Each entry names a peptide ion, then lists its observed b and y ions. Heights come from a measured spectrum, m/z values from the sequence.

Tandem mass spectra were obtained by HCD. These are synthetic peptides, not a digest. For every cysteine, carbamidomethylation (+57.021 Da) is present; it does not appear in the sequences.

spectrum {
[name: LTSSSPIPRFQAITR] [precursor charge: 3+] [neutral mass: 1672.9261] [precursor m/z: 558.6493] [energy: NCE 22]
# m/z	интенсивность	отнесение
215.139	18	b2
302.171	1	b3
389.203	1	b4
446.262	1	y7^2
476.235	2	b5
494.788	3	y8^2
551.330	1	y9^2
599.856	36	y10^2
643.372	13	y11^2
686.372	1	b7
686.888	13	y12^2
730.404	100	y13^2
780.928	22	y14^2
}

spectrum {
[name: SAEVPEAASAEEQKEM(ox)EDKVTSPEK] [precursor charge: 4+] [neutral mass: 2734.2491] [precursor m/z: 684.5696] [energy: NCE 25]
# m/z	интенсивность	отнесение
159.076	9	b2
288.119	18	b3
373.208	1	y3
387.187	7	b4
613.283	1	b6
684.653	3	y18^3
708.332	1	y19^3
751.346	1	y20^3
783.697	100	y21^3
816.720	11	y22^3
859.734	7	y23^3
911.922	1	y15^2
990.957	2	y17^2
1026.475	2	y18^2
1061.994	4	y19^2
1126.515	1	y20^2
1175.042	3	y21^2
}

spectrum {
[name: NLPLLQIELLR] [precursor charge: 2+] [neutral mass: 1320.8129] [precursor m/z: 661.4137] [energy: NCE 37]
# m/z	интенсивность	отнесение
175.119	21	y1
228.134	14	b2
288.203	6	y2
325.187	13	b3
386.240	1	y6^2
401.287	16	y3
438.271	3	b4
442.782	1	y7^2
530.330	21	y4
547.850	12	y9^2
551.355	1	b5
604.392	1	y10^2
643.414	37	y5
771.472	54	y6
884.556	82	y7
997.640	32	y8
1094.693	100	y9
1207.777	1	y10
}

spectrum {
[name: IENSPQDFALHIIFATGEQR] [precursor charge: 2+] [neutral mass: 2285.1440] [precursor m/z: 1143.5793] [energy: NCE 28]
# m/z	интенсивность	отнесение
175.119	19	y1
243.134	10	b2
303.178	39	y2
357.177	7	b3
444.209	17	b4
489.242	25	y4
590.289	34	y5
661.326	49	y6
751.909	10	y13^2
784.347	27	b7
808.395	86	y7
921.479	99	y8
921.979	89	y16^2
931.416	7	b8
965.495	34	y17^2
1002.453	20	b9
1022.516	40	y18^2
1034.563	67	y9
1087.037	18	y19^2
1115.537	12	b10
1171.622	100	y10
1252.596	39	b11
1284.706	45	y11
1355.743	39	y12
1365.680	48	b12
1478.764	23	b13
1502.811	35	y13
1617.838	18	y14
1625.832	12	b14
1696.869	7	b15
1842.950	10	y16
}

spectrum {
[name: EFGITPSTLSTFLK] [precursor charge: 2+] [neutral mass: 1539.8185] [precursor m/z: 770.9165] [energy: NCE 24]
# m/z	интенсивность	отнесение
147.113	4	y1
277.118	5	b2
334.140	20	b3
447.224	14	b4
497.284	14	y9^2
547.808	20	y10^2
548.271	16	b5
896.509	5	y8
993.562	100	y9
1033.520	16	b10
1094.609	70	y10
1207.693	5	y11
1264.715	13	y12
}

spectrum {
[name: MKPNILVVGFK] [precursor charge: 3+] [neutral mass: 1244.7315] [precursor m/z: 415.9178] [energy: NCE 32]
# m/z	интенсивность	отнесение
147.113	70	y1
225.639	2	y4^2
260.143	9	b2
292.665	2	b5^2
294.181	36	y2
351.203	100	y3
450.271	97	y4
471.238	9	b4
493.805	3	y9^2
549.340	98	y5
557.853	4	y10^2
584.323	32	b5
662.424	23	y6
697.407	6	b6
775.508	2	y7
796.475	2	b7
889.551	4	y8
986.603	4	y9
}

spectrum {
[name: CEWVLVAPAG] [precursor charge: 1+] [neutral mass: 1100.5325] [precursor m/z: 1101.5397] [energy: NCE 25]
# m/z	интенсивность	отнесение
244.129	23	y3
290.081	13	b2
315.166	15	y4
476.160	44	b3
575.228	66	b4
688.312	79	b5
787.381	75	b6
858.418	100	b7
}

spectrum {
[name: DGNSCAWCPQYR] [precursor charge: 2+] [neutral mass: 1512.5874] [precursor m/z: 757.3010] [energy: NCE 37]
# m/z	интенсивность	отнесение
173.056	16	b2
175.119	30	y1
287.099	20	b3
338.182	14	y2
374.131	19	b4
466.241	7	y3
563.294	100	y4
605.198	2	b6
723.324	83	y5
909.404	74	y6
980.441	68	y7
1140.471	31	y8
1227.503	16	y9
}

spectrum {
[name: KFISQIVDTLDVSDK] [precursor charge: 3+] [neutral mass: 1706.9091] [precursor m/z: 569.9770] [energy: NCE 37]
# m/z	интенсивность	отнесение
147.113	23	y1
262.140	27	y2
276.171	7	b2
302.676	3	b5^2
338.679	1	y6^2
349.172	86	y3
389.255	26	b3
448.240	58	y4
563.267	74	y5
604.345	100	b5
676.351	38	y6
717.429	85	b6
777.399	36	y7
816.498	7	b7
892.426	87	y8
931.525	8	b8
991.494	23	y9
1032.572	3	b9
1104.578	1	y10
}

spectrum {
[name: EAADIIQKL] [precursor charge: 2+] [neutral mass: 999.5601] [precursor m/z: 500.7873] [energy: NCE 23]
# m/z	интенсивность	отнесение
132.102	11	y1
201.087	18	b2
260.197	65	y2
272.124	5	b3
307.715	3	y5^2
365.229	3	y6^2
387.151	6	b4
388.255	47	y3
400.747	10	y7^2
435.240	2	b8^2
436.266	1	y8^2
500.235	9	b5
501.340	100	y4
613.319	6	b6
614.424	34	y5
729.451	38	y6
741.378	6	b7
800.488	43	y7
869.473	3	b8
871.525	5	y8
}

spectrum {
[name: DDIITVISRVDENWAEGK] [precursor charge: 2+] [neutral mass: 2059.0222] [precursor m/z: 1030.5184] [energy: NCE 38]
# m/z	интенсивность	отнесение
147.113	32	y1
204.134	100	y2
231.061	26	b2
333.177	29	y3
344.145	85	b3
404.214	30	y4
457.229	9	b4
558.277	7	b5
704.336	5	y6
1013.563	9	b9
1227.658	16	b11
1356.701	7	b12
1403.691	9	y12
1470.743	18	b13
1603.807	7	y14
}